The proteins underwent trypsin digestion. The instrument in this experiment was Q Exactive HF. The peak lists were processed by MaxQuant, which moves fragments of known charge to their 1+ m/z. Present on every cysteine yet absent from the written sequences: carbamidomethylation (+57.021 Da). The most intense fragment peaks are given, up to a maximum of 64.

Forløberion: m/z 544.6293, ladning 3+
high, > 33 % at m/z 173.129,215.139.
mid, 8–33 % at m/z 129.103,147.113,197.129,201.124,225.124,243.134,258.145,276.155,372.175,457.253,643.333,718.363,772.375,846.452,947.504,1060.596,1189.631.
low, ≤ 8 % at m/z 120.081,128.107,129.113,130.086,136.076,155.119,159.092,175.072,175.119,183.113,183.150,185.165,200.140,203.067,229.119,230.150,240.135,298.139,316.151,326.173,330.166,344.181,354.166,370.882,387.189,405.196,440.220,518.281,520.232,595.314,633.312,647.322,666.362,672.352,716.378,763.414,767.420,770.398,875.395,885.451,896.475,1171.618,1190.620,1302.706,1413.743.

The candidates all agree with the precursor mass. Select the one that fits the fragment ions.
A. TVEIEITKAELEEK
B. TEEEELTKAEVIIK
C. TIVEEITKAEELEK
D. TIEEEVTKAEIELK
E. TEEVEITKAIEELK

A

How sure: high
Ions assigned: [(147.113, "y1"), (276.155, "y2"), (405.196, "y3"), (518.281, "y4"), (647.322, "y5"), (718.363, "y6"), (846.452, "y7"), (947.504, "y8"), (1060.596, "y9"), (1189.631, "y10"), (595.314, "y10 2+"), (1302.706, "y11"), (716.378, "y12 2+"), (201.124, "b2"), (330.166, "b3"), (129.103, "y1-H2O"), (130.086, "y1-NH3"), (258.145, "y2-H2O"), (387.189, "y3-H2O"), (1171.618, "y10-H2O"), (1413.743, "y12-H2O"), (183.113, "b2-H2O"), (173.129, "a2"), (197.129, "internal IT-H2O"), (200.140, "internal KA"), (215.139, "internal IT"), (225.124, "internal EI-H2O"), (229.119, "internal VE"), (230.150, "internal TK"), (243.134, "internal EI"), (326.173, "internal EIT-H2O"), (344.181, "internal EIT"), (354.166, "internal EIE-H2O"), (372.175, "internal EIE")]